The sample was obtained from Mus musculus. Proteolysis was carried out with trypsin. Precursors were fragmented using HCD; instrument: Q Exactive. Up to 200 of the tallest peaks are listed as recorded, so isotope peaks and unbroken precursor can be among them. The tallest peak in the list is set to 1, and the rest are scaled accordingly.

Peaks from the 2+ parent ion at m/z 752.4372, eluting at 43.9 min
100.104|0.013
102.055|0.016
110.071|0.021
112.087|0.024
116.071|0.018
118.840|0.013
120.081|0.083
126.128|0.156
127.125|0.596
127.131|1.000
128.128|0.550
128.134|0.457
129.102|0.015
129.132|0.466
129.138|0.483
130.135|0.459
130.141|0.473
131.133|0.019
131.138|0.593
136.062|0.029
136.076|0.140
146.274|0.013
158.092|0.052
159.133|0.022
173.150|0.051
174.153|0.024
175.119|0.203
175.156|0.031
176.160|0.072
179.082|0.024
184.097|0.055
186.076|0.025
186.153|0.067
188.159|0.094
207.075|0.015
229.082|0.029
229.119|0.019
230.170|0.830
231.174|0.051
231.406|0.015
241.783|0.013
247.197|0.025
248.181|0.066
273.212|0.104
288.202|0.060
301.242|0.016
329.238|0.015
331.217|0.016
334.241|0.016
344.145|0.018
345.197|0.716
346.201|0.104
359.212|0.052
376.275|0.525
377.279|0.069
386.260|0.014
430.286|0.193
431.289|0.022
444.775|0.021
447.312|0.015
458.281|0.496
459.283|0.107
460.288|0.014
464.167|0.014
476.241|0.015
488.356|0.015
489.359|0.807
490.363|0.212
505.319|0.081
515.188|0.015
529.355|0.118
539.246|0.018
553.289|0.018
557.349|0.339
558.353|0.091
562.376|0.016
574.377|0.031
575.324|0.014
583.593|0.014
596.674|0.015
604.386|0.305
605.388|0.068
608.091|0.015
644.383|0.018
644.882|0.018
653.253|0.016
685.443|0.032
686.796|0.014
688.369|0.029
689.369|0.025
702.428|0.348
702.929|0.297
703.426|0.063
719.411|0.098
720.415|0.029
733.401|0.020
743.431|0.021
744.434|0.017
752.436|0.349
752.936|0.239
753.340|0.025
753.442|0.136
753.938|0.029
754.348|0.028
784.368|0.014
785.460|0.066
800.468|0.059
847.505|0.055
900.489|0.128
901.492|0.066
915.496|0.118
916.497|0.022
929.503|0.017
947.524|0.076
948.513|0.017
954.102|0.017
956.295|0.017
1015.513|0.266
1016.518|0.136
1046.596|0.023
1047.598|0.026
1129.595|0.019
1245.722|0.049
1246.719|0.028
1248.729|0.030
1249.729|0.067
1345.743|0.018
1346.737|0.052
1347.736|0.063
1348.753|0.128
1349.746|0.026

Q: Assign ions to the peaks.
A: 376.275 -> y1, 489.359 -> y2, 604.386 -> y3, 719.411 -> y4, 947.524 -> y5, 1046.596 -> y6, 345.197 -> b1, 458.281 -> b2, 557.349 -> b3, 785.460 -> b4, 900.489 -> b5, 1015.513 -> b6, 430.286 -> a2, 529.355 -> a3, 743.431 -> parent-H2O²⁺, 752.436 -> parent²⁺, 229.119 -> int DI, 344.145 -> int K[Succinyl]D, 230.170 -> cleaved tag, 126.128 -> reporter ion, 127.125 -> reporter ion, 127.131 -> reporter ion, 128.128 -> reporter ion, 128.134 -> reporter ion, 129.132 -> reporter ion, 129.138 -> reporter ion, 130.135 -> reporter ion, 130.141 -> reporter ion, 131.133 -> reporter ion, 131.138 -> reporter ion, 231.174 -> cleaved tag+i, 346.201 -> b1+i, 377.279 -> y1+i, 431.289 -> a2+i, 459.283 -> b2+i, 460.288 -> b2+2i, 490.363 -> y2+i, 558.353 -> b3+i, 605.388 -> y3+i, 720.415 -> y4+i, 752.936 -> parent²⁺+i, 753.442 -> parent²⁺+2i, 753.938 -> parent²⁺+3i, 901.492 -> b5+i, 1016.518 -> b6+i, 1047.598 -> y6+i

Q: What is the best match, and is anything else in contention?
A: [TMT6plex]-DLVK[Succinyl]DDIK[TMT6plex] 90%